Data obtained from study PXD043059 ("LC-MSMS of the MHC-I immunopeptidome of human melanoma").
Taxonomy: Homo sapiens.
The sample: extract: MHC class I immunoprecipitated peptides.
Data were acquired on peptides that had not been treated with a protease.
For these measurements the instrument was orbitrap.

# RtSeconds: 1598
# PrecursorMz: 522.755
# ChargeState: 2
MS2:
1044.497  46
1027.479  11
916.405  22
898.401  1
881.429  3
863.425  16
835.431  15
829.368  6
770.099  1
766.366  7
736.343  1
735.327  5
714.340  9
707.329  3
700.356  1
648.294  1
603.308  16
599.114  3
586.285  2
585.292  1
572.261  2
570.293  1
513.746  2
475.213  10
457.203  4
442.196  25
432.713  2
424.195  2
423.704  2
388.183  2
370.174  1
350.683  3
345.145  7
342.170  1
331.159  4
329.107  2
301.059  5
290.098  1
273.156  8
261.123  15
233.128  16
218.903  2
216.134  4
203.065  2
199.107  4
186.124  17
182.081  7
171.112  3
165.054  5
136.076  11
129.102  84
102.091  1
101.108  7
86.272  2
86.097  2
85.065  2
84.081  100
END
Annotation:
* 84.081 = K-NH3 immonium
* 101.108 = a1
* 136.076 = Y immonium
* 182.081 = y1
* 199.107 = b2-NH3
* 216.134 = b2
* 273.156 = internal-SGK
* 290.098 = internal-SDS
* 331.159 = b3
* 342.170 = b7-NH3(2+)
* 345.145 = y2
* 350.683 = b7(2+)
* 388.183 = internal-DSGK
* 423.704 = b8-NH3(2+)
* 442.196 = y3
* 457.203 = b5-H2O
* 475.213 = b5
* 513.746 = precursor-H2O(2+)
* 570.293 = y4
* 585.292 = b6-H2O
* 586.285 = b6-NH3
* 603.308 = b6
* 700.356 = b7
* 714.340 = y6
* 829.368 = y7
* 835.431 = a8
* 863.425 = b8
* 898.401 = y8-H2O
* 916.405 = y8
* 1044.497 = precursor
Candidate sequences:
1. KSDSGKPYY: 98%
Modified residues: none; Explained intensity: 63%; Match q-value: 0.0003; Organism: Homo sapiens